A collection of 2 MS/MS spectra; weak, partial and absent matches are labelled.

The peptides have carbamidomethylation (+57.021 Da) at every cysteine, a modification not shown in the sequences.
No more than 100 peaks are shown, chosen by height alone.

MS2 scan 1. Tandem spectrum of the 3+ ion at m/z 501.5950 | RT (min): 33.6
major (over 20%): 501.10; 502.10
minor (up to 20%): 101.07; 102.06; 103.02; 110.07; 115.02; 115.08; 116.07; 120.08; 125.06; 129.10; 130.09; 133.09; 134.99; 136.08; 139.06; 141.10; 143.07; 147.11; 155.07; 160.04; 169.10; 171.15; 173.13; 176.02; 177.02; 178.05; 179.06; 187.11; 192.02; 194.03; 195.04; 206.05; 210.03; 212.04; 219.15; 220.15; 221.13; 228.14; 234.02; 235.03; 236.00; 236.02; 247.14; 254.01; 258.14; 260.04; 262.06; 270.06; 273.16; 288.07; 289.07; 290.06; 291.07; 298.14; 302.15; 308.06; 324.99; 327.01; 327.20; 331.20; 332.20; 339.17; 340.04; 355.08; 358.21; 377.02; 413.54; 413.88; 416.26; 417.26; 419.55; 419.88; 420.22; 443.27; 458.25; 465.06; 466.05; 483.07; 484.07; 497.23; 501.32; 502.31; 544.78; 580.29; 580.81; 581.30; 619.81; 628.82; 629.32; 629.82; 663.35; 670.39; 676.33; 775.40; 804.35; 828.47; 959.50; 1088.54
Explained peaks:
y12^3+ 419.55
y12^2+ 628.82
a2 219.15
immonium F 120.08
y12^3+ M+1 419.88
y12^2+ M+1 629.32
b2 247.14
y1 147.11
y1-H2O 129.10
y11^2+ 580.29
y12^3+ M+2 420.22
y12^2+ M+2 629.82
y10^2+ 544.78
y1-NH3 130.09
immonium H 110.07
y8 828.47
y10 1088.54
y12-H2O^2+ 619.81
a2 M+1 220.15
y9 959.50
immonium E 102.06
y6 670.39
ID: FVPAEMGTHTVSVK
Match probability: 99%
Monoisotopic mass: 1501.7599 Da
Explained intensity: 11%
Protein match: Filamin-A (FLNA, P21333)
Neutral mass: 1501.763 Da

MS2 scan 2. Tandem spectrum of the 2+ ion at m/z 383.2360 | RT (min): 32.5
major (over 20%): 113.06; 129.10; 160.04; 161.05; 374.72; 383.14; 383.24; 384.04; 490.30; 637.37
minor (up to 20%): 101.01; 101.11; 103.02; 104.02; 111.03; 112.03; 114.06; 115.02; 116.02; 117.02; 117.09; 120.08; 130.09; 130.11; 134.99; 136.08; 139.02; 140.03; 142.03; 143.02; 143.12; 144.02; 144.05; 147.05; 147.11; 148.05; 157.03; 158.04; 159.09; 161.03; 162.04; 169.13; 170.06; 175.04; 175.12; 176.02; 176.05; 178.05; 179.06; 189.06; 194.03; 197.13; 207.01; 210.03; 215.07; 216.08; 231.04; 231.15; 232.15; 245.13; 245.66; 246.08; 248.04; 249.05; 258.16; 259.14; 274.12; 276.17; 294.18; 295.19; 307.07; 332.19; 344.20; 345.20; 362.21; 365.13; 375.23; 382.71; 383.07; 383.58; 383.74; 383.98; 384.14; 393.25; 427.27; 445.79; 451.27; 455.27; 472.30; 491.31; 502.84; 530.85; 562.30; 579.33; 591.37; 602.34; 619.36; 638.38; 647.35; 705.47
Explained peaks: none made
ID: not identified
Neutral mass: 764.457 Da

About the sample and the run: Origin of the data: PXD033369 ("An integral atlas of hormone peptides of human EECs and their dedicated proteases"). Source species: Homo sapiens. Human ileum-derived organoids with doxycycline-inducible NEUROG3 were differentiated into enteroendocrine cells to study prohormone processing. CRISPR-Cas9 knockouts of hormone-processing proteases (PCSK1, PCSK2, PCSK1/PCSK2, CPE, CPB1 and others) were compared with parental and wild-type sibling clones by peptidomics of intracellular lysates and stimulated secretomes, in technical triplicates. Peptides were produced with trypsin as the protease. Mass spectrometer used: Orbitrap Exploris 480.